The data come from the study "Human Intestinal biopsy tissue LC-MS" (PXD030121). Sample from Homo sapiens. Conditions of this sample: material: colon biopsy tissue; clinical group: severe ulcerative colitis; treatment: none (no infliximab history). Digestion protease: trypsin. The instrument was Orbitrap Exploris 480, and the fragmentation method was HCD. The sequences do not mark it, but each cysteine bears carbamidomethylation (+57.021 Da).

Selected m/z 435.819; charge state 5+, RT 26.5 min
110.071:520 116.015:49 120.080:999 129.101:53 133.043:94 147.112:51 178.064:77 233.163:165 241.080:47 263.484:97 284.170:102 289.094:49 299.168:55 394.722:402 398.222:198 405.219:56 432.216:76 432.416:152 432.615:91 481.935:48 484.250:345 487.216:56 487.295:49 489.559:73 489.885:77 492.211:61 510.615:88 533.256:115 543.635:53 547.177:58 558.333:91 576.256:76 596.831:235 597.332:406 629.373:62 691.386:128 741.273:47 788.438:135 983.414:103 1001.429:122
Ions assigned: y1 +K at 147.112, y6 at 691.386, y7 +P at 788.438, y7^2 at 394.722, y7^3 at 263.484, y11^2 at 596.831, y11^3 at 398.222, y14^3 +SHI at 510.615, y15^3 +V at 543.635, b2 +CQ at 289.094, b4 +EE at 547.177, b8 at 983.414, b8^2 at 492.211, b10^2 +PA at 576.256, y1-18 at 129.101, a1 at 133.043, precursor-18^5 at 432.216, precursor-17^5 at 432.416, int(PAVH) at 405.219, imm(H) at 110.071, imm(F) at 120.080, precursor-17^5 iso1 at 432.615
First choice: CQEEVSHIPAVHPGSFRPK (90%)
Monoisotopic mass: 2174.0691 Da
Bonds covered: 8 of 18
Protein's organism: Homo sapiens
Stretches of unproven order: C1-Q2, S6-I8, P9-A10, V11-H12, G14-P18